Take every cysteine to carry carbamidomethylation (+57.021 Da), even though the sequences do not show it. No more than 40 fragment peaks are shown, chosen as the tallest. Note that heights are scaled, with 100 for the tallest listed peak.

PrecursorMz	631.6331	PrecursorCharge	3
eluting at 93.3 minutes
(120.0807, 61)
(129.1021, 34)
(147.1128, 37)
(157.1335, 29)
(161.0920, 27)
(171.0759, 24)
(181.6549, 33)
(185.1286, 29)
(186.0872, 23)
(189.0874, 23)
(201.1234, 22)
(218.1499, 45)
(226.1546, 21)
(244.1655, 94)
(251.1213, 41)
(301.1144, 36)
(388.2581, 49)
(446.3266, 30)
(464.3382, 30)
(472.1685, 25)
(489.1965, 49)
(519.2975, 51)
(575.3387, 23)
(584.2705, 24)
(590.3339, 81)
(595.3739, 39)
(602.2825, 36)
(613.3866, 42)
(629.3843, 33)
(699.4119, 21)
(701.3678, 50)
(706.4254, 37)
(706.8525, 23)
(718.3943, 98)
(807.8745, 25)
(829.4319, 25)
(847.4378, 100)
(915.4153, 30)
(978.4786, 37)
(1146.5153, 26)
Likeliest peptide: STANDIQANMEQAMGIAK
Assignment confidence: 0.99
Modifications: none
Elemental formula: C76H129N23O29S2
Theoretical neutral mass: 1891.8768 Da
Precursor mass error: +0.4 ppm
Cleavages seen: 11 of 17
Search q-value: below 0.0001
Protein: ESAT-6-like protein EsxD (esxD, O05453)
Residues: 14-31
Organism: Mycobacterium tuberculosis
Order not shown by the fragments: S1-T2, A3-D5, Q7-N9, G15-I16
Ion assignments:
* 129.1021 = y(1)-H2O
* 147.1128 = y(1)
* 157.1335 = internal-IA-CO
* 161.0920 = a(2)
* 171.0759 = b(2)-H2O
* 185.1286 = internal-IA
* 186.0872 = internal-AN
* 189.0874 = b(2)
* 201.1234 = y(2)-NH3
* 218.1499 = y(2)
* 301.1144 = internal-AND
* 388.2581 = y(4)
* 472.1685 = b(5)-NH3
* 489.1965 = b(5)
* 519.2975 = y(5)
* 584.2705 = b(6)-H2O
* 590.3339 = y(6)
* 602.2825 = b(6)
* 701.3678 = y(7)-NH3
* 718.3943 = y(7)
* 829.4319 = y(8)-H2O
* 847.4378 = y(8)
* 915.4153 = b(9)
* 978.4786 = y(9)

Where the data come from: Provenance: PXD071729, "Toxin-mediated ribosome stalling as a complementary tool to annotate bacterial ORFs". Material from Mycobacterium tuberculosis H37Rv was analysed. Digest: trypsin. Tandem mass spectra were obtained on Orbitrap Eclipse.